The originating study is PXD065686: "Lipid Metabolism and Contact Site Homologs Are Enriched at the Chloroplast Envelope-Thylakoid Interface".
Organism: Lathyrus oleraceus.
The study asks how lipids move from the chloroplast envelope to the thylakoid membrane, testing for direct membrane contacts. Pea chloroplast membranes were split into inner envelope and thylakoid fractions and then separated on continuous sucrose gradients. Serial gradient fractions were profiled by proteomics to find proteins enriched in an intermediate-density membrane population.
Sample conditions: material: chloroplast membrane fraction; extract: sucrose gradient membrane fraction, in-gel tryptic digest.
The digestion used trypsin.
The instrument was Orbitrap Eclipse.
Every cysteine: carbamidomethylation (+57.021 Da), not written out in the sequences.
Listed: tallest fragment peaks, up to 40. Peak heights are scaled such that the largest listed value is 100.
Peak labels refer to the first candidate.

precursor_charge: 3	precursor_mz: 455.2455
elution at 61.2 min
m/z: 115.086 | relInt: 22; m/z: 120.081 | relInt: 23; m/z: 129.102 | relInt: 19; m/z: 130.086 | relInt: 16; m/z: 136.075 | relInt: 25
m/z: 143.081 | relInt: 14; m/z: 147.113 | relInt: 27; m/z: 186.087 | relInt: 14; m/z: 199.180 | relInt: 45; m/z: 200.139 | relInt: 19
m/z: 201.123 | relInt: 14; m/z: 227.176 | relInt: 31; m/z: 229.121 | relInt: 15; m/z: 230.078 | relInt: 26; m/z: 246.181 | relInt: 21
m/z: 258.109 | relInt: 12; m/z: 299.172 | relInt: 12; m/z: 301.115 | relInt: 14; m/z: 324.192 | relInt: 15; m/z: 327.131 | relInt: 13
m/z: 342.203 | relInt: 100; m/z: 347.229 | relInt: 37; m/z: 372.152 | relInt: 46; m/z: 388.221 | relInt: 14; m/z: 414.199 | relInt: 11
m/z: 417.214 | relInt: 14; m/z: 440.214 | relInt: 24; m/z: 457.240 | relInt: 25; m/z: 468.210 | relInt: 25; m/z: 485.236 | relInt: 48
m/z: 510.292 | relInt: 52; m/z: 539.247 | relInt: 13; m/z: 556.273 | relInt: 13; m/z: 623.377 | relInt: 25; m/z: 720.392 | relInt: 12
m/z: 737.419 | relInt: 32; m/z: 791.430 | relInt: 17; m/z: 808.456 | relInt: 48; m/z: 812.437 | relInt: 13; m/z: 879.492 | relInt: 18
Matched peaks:
* 147.113 = y1
* 246.181 = y2
* 347.229 = y3
* 510.292 = y4
* 623.377 = y5
* 737.419 = y6
* 808.456 = y7
* 879.492 = y8
* 143.081 = b2
* 258.109 = b3
* 372.152 = b4
* 485.236 = b5
* 556.273 = b6
* 129.102 = y1-H2O
* 130.086 = y1-NH3
* 720.392 = y6-NH3
* 791.430 = y7-NH3
* 468.210 = b5-NH3
* 539.247 = b6-NH3
* 115.086 = a2
* 457.240 = a5
* 186.087 = internal AN
* 201.123 = internal TV
* 230.078 = internal DN
* 299.172 = internal NIA
* 301.115 = internal ADN
* 414.199 = internal ADNI
* 136.075 = imm Y
Sequences that fit:
- AADNIAANLYTVK (prob. 0.99)
Modifications: none
Elemental formula: C60H98N16O20
Theoretical neutral mass: 1362.7143 Da
Error: +0.2 ppm
Cleavages seen: 11 of 12
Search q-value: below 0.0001
Protein: Photosynthesis system II assembly factor Ycf48/Hcf136-like domain-containing protein (KIW84_074030, A0A9D4ZY36)
Species: Pisum sativum
Residues whose order the peaks leave open: none